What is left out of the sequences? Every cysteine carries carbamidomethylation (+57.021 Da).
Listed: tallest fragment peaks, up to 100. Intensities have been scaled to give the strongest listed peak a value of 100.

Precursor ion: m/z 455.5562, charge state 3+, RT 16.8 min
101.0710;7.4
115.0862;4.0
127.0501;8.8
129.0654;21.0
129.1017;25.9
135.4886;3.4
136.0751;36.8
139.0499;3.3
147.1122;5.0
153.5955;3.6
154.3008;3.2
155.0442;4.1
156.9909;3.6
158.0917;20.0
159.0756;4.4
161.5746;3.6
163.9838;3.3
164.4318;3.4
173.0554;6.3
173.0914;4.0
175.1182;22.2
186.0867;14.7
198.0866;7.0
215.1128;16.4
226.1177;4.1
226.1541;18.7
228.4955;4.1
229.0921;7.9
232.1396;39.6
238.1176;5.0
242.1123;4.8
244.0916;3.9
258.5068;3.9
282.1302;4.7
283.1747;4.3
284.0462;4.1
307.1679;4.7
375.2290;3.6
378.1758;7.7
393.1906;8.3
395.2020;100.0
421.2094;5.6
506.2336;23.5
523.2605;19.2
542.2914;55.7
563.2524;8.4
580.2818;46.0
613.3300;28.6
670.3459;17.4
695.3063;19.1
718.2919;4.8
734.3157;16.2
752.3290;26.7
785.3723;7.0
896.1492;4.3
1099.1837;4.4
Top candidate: KPTGTGAGDGQYGR
ID confidence: almost certain, 99%
Mods: none
Precursor error: -0.9 ppm
Intensity explained: 80%
Bond coverage: 9 of 13
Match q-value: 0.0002
Precursor neutral mass: 1363.647 Da
Order not fixed by the main ion series: K1-P2, T3-G6
What each peak is: 175.12 -> y1, 232.14 -> y2, 395.20 -> y3, 523.26 -> y4, 580.28 -> y5, 695.31 -> y6, 752.33 -> y7, 226.15 -> b2, 542.29 -> b6, 613.33 -> b7, 307.17 -> b7²⁺, 670.35 -> b8, 785.37 -> b9, 393.19 -> b9²⁺, 158.09 -> y1-NH3, 215.11 -> y2-NH3, 378.18 -> y3-NH3, 506.23 -> y4-NH3, 563.25 -> y5-NH3, 282.13 -> y5-NH3²⁺, 734.32 -> y7-H2O, 129.07 -> int. GA, 159.08 -> int. TG, 173.06 -> int. GD, 186.09 -> int. GQ, 244.09 -> int. AGD, 101.07 -> imm. Q, 136.08 -> imm. Y

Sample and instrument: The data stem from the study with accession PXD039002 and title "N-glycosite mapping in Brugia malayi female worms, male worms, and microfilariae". Derived from Brugia malayi. The enzyme used for digestion was trypsin. MS2 spectra: HCD, acquired on Q Exactive.